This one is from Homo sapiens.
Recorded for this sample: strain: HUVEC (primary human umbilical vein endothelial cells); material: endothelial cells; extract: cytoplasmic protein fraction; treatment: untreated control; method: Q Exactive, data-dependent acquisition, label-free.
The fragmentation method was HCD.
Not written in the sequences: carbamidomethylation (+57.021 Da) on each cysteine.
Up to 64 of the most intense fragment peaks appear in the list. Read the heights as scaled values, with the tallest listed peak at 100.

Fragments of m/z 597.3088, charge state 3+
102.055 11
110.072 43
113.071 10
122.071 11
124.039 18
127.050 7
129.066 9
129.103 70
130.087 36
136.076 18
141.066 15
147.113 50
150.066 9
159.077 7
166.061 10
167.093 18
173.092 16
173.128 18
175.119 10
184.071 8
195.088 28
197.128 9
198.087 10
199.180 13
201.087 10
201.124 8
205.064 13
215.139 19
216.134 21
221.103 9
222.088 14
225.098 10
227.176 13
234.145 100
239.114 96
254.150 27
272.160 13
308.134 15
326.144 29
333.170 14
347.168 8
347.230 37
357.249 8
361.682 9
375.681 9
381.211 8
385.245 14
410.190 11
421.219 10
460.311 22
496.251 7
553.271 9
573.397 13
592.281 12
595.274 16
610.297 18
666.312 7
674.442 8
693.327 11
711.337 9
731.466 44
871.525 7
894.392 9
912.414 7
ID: THSLGGGTGSGM(+15.99)GTLLLSK
Estimated probability: 0.50
Also possible: THSLGGGTGSGM(+15.99)GTLLISK (0.50)
These differ only by I and L, which have the same mass.
Peaks accounted for (first sequence): 110.072 imm(H), 129.103 y1-H2O+, 130.087 y1-NH3+, 141.066 int GT-H2O, 147.113 y1+, 159.077 int GT, 173.128 int SL-CO, 197.128 int TL-H2O, 199.180 int LL-CO, 201.124 int SL, 205.064 int GM(+15.99), 215.139 int TL, 216.134 y2-H2O+, 221.103 b2-H2O+, 225.098 int HS, 227.176 int LL, 234.145 y2+, 239.114 b2+, 254.150 int GTL-H2O, 272.160 int GTL, 308.134 b3-H2O+, 326.144 b3+, 347.168 b8-H2O++, 347.230 y3+, 375.681 b9-H2O++, 385.245 int GTLL, 421.219 b4-H2O+, 460.311 y4+, 496.251 b5+, 553.271 b6+, 573.397 y5+, 592.281 b7-H2O+, 610.297 b7+, 674.442 y6+, 693.327 b8-H2O+, 711.337 b8+, 731.466 y7+, 871.525 y9-CH4SO+, 894.392 b11-H2O+, 912.414 b11+